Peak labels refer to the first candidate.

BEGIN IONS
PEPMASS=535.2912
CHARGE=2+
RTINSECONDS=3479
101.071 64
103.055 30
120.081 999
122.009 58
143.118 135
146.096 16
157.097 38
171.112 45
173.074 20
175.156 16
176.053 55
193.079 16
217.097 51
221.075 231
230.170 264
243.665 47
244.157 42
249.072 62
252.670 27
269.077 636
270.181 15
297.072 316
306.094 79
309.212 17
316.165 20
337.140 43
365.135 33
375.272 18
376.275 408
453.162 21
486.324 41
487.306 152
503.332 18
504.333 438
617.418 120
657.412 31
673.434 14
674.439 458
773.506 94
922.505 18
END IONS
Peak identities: 376.275 [y1 +K(tmt)], 504.333 [y2 +Q], 617.418 [y3 +L], 674.439 [y4 +G], 773.506 [y5 +V], 922.505 [y6 +C(mmts)], 297.072 [b2 +FC(mmts)], 453.162 [b4 +VG], 486.324 [y2-H2O], 487.306 [y2-NH3], 657.412 [y4-NH3], 269.077 [a2], 143.118 [GL-CO internal], 157.097 [VG internal], 171.112 [GL internal], 249.072 [C(mmts)V internal], 270.181 [VGL internal], 306.094 [C(mmts)VG internal], 101.071 [immonium Q], 120.081 [immonium F], 230.170 [whole tag]
Ranked matches:
1) FC(mmts)VGLQK(tmt) - confident, 99%
Modifications: methylthio (MMTS) blocking on C2 and a TMT 6/10/11-plex tag on K7; Formula: C45[13C]4H81N10[15N]O11S2; Mass error: +1.4 ppm; Intensity explained: 85%; Bond coverage: 6 of 6; Protein match: Creatine kinase M-type (CKM, P00563); Neutral mass: 1068.568 Da

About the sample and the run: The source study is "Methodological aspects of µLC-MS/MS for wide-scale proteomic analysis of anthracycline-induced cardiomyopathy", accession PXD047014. Source species: Oryctolagus cuniculus. The study tests whether microflow LC-MS/MS can replace nanoflow LC-MS/MS for deep TMT-based proteomics, applied to rabbit left ventricular myocardium from severe daunorubicin-induced cardiomyopathy. Three daunorubicin-treated and three saline control rabbits were TMT-labelled, pooled, and analysed after 1D or 2D (high-pH fractionation) separation. Sample details: strain: New Zealand White; material: left ventricular myocardium; tmt channels: daunorubicin-treated and saline control, 3 animals each. Enzyme: trypsin. Precursors were fragmented using HCD; instrument: Q Exactive.